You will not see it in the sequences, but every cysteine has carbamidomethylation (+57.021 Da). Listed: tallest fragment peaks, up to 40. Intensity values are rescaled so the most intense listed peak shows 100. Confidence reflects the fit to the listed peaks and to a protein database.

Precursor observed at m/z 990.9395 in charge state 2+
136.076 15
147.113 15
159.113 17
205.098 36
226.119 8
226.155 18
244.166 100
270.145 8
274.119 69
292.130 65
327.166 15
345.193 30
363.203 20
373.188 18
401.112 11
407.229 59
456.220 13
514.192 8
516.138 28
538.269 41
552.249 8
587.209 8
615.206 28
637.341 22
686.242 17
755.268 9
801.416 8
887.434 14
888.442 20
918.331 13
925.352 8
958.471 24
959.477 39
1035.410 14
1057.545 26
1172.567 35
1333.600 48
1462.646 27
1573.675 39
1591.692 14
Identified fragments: 136.076 [Imm-Y]; 147.113 [y_1]; 205.098 [b_2]; 226.155 [y_2-18]; 244.166 [y_2]; 274.119 [b_3-18]; 292.130 [b_3]; 373.188 [b_4-18]; 407.229 [y_3]; 538.269 [y_4]; 637.341 [y_5]; 887.434 [y_7]; 958.471 [y_8]; 1057.545 [y_9]; 1172.567 [y_10]
Ranking:
1. FGSVT[Formyl]ECDVASYVMYPK - probable, 90%
Mods: formylation on T5
Molecular formula: C88H129N19O29S2
Share of listed intensity explained: 55%
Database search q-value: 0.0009
Protein match: Pyruvate carboxylase (SMACR_05967, A0A8S8ZUM7)
Taxon: Sordaria macrospora
Precursor neutral mass: 1979.864 Da

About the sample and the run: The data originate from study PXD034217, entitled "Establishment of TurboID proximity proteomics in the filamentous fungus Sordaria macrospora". The sample derives from Sordaria macrospora. Sample details: material: mycelium; medium: Sordaria Westergaard's medium with 50 nM biotin and 40 mg/L arginine; time: 4 days growth; treatment: biotin boost 10 µM, 30 min; extract: biotin affinity purification (Strep-Tactin). The peptides result from digestion with trypsin. Instrument used: Q Exactive HF. Processing: isotope clusters collapsed and converted to charge 1; other peaks left as measured.